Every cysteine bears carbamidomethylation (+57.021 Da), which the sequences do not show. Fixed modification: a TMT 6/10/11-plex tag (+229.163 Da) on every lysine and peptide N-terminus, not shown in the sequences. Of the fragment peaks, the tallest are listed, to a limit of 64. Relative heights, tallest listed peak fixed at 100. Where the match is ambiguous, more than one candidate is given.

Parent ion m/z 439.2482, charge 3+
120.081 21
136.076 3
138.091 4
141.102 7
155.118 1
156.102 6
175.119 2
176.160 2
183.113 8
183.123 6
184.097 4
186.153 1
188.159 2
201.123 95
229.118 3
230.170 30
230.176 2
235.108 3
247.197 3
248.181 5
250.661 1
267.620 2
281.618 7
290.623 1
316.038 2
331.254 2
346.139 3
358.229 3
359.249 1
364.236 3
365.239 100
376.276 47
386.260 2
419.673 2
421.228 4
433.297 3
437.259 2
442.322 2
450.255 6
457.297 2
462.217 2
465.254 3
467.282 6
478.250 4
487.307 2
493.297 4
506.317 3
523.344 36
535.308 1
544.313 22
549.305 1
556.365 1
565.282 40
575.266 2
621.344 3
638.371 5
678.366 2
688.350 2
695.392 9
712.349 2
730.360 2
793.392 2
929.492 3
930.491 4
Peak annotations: 376.276 y1+ +K; 523.344 y2+ +F; 638.371 y3+ +D; 695.392 y4+ +G; 621.344 b3+ +DLY; 678.366 b4+ +G; 793.392 b5+ +D; 359.249 y1-NH3+; 506.317 y2-NH3+; 120.081 immonium F; 136.076 immonium Y; 230.170 tag ion
Match: DLYGDFK 0.90
Chemical formula: C56[13C]8H96N10[15N]2O17
Calculated mass: 1314.7225 Da
Mass error: +0.2 ppm
Share of listed intensity explained: 29%
Cleavages seen: 4 of 6
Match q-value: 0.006
Protein match: Neuronal membrane glycoprotein M6-a (Gpm6a, Q812E9)
Residues: 112-118
Species: Rattus norvegicus
Measured neutral mass: 1314.723 Da
Order not fixed by the main ion series: D1-Y3

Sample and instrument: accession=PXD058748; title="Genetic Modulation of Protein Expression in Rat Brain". Species: Rattus norvegicus. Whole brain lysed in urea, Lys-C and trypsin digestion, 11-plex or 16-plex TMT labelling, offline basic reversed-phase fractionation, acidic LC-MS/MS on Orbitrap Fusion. Sample details: material: whole brain. Proteins were digested with trypsin. Data were collected with HCD fragmentation on Orbitrap Fusion.